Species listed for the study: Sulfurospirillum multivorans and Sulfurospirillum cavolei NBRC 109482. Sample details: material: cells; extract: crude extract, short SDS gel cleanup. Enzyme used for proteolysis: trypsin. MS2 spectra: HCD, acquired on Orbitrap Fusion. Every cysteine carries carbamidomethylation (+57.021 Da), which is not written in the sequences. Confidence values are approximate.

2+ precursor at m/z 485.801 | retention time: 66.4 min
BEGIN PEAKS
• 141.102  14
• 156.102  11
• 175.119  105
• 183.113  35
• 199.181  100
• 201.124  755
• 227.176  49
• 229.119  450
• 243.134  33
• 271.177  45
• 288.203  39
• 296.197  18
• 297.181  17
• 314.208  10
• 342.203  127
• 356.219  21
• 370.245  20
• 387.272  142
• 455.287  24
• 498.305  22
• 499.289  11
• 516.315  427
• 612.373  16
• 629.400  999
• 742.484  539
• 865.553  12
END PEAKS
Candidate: DLILEVIR (0.99)
Modified residues: none
Chemical formula: C44H79N11O13
Cleavages seen: 6 of 7
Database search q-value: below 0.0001
Stretches of unproven order: D1-L2
Peak annotations:
175.119 y_1 +R
288.203 y_2 +I
387.272 y_3 +V
516.315 y_4 +E
629.400 y_5 +L
742.484 y_6 +I
229.119 b_2 +DL
342.203 b_3 +I
455.287 b_4 +L
271.177 y_2-17
370.245 y_3-17
498.305 y_4-18
499.289 y_4-17
612.373 y_5-17
201.124 a_2
314.208 a_3
199.181 int LI-28
227.176 int LI
243.134 int LE
356.219 int ILE